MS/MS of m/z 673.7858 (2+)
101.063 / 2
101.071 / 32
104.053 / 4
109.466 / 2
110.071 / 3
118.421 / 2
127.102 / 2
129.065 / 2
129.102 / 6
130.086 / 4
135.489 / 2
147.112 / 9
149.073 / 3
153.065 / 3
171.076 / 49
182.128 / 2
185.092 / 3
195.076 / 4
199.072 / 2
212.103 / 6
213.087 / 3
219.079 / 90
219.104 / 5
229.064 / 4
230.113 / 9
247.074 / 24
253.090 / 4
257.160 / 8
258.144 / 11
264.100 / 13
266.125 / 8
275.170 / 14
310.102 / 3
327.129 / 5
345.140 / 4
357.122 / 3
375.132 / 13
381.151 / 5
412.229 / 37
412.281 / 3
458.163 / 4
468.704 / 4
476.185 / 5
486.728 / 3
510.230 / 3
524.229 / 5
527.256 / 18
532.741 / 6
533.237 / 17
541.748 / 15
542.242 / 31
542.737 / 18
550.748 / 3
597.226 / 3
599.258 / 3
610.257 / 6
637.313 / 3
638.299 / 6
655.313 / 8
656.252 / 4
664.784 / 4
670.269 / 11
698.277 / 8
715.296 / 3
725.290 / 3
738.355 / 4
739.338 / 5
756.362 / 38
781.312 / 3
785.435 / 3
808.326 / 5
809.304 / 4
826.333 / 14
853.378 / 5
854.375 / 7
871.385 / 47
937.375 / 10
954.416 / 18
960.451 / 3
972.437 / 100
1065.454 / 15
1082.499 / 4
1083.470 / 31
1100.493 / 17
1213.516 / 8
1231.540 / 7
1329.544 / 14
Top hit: DMQTDTQDHQK
Reliability: 99%
Share of listed intensity explained: 70%
Backbone bonds with an ion: 10 of 10
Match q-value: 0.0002
Residues whose order the peaks leave open: none
What each peak is: imm Q = 101.07 | imm M = 104.05 | imm H = 110.07 | y1-H2O = 129.10 | y1-NH3 = 130.09 | y1 = 147.11 | internal QT-H2O = 212.10 | a2 = 219.08 | b2-H2O = 229.06 | internal QT = 230.11 | b2 = 247.07 | internal DH = 253.09 | y2-H2O = 257.16 | y2-NH3 = 258.14 | internal HQ = 266.13 | y2 = 275.17 | internal QTD-H2O = 327.13 | internal QTD = 345.14 | b3-H2O = 357.12 | b3 = 375.13 | internal QDH = 381.15 | y3 = 412.23 | b4 = 476.19 | y4-NH3 = 510.23 | y4 = 527.26 | y9-H2O++ = 541.75 | y9-NH3++ = 542.24 | y9++ = 550.75 | y5 = 655.31 | prec-H2O++ = 664.78 | y6-H2O = 738.36 | y6-NH3 = 739.34 | y6 = 756.36 | y7-H2O = 853.38 | y7 = 871.39 | y8-H2O = 954.42 | y8 = 972.44 | y9-NH3 = 1083.47 | y9 = 1100.49 | y10-H2O = 1213.52 | y10 = 1231.54

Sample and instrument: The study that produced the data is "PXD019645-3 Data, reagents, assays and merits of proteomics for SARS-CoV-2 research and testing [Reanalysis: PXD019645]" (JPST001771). The digestion used trypsin. Acquisition instrument: Orbitrap Fusion Lumos.